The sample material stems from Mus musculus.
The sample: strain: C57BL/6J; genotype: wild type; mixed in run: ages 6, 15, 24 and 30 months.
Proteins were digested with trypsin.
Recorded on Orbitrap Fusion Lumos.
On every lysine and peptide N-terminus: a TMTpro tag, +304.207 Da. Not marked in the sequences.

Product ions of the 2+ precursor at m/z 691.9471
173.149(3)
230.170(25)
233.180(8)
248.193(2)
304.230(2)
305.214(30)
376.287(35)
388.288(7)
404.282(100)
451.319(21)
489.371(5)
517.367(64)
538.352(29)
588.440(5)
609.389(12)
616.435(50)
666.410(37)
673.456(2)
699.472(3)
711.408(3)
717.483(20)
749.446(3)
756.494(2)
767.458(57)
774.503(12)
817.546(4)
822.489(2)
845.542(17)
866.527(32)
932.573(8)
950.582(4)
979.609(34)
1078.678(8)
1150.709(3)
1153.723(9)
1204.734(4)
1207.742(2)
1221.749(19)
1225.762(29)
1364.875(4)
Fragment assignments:
451.319 y1 +K
538.352 y2 +S
609.389 y3 +A
666.410 y4 +G
767.458 y5 +T
866.527 y6 +V
979.609 y7 +I
404.282 b1 +V
517.367 b2 +I
616.435 b3 +V
717.483 b4 +T
774.503 b5 +G
845.542 b6 +A
932.573 b7 +S
749.446 y5-H2O
699.472 b4-H2O
756.494 b5-H2O
376.287 a1
489.371 a2
588.440 a3
817.546 a6
305.214 intact tag
Best candidate: VIVTGASK
Confidence: 99%
Modifications: only the fixed ones
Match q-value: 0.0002
Protein's organism: Mus musculus
Observed mass: 1381.880 Da
Order taken from the database: none